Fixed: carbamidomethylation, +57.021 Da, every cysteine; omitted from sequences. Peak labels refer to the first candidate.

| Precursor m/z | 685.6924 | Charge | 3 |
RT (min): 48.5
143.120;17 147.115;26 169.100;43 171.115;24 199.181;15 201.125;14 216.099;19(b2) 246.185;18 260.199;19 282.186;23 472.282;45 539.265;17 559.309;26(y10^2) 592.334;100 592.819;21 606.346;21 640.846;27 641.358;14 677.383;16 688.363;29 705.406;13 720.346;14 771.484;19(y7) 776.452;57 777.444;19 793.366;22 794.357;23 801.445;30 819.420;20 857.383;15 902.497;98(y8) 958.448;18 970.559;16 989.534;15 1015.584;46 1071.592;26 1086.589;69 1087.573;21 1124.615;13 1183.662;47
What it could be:
* SQAVQEHASTNMGLEAIIR (0.60)

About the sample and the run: organism=Homo sapiens. The sample: strain: HK-2; material: cells; treatment: sodium oxalate. Digestion of the proteins employed trypsin. The mass spectrometer used was Q Exactive, with HCD as the fragmentation method.